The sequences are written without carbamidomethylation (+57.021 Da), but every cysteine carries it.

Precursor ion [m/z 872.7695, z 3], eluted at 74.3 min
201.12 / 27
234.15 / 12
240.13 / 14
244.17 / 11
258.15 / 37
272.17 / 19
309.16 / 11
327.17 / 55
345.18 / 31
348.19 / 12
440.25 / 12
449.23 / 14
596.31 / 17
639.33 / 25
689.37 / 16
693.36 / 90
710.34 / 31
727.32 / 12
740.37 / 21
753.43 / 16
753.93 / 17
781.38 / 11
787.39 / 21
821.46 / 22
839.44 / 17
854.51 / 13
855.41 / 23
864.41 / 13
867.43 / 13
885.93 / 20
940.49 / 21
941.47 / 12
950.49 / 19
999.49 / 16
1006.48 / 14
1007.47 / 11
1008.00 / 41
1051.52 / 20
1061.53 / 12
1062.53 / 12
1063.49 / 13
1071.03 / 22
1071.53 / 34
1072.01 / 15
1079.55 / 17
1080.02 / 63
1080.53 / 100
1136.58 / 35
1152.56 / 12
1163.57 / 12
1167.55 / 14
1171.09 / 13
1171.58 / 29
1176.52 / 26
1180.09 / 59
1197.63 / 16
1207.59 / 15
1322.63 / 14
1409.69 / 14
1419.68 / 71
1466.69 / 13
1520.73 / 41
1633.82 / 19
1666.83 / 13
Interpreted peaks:
* 201.12 = int IS
* 240.13 = b3-18
* 258.15 = b3
* 327.17 = b4-18
* 345.18 = b4
* 348.19 = y3
* 440.25 = b5-18
* 449.23 = y4
* 596.31 = y5
* 693.36 = y6
* 710.34 = y12^2
* 821.46 = y7
* 885.93 = y15^2
* 950.49 = y8
* 999.49 = y17-17^2
* 1008.00 = y17^2
* 1051.52 = y18^2
* 1061.53 = y9-18
* 1062.53 = y9-17
* 1071.03 = y19-18^2
* 1071.53 = y19-17^2
* 1079.55 = y9
* 1080.02 = y19^2
* 1080.53 = y19^2 isotope
* 1136.58 = y20^2
* 1171.09 = y21-18^2
* 1171.58 = y21-17^2
* 1180.09 = y21^2
* 1197.63 = b12
* 1207.59 = y10
* 1322.63 = y11
* 1409.69 = b14
* 1419.68 = y12
* 1520.73 = y13
* 1633.82 = y14
* 1666.83 = b16
Putative peptide: SGISLGSPFHLTPDQEEKPFTSNK
Conf.: 0.99
Alternative assignments: nothing close
Formula: C116H178N30O39
Calculated monoisotopic mass: 2615.2867 Da
Mass error: -0.0 ppm
Explained intensity: 71%
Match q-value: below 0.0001
Protein's organism: Homo sapiens
Observed mass: 2615.287 Da
Stretches of unproven order: S1-I3, P8-F9, S22-K24

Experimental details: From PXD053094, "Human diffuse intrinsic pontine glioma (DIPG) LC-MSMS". The analysed material came from Homo sapiens. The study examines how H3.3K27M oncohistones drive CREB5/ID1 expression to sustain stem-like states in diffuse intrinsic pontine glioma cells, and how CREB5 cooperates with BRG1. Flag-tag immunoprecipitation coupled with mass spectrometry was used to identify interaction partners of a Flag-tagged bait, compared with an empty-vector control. Experimental condition: material: anti-Flag immunoprecipitate from whole-cell lysate; extract: Flag affinity pull-down, SDS-PAGE gel bands. The protein sample was treated with trypsin for digestion. Acquisition: HCD on Q Exactive HF.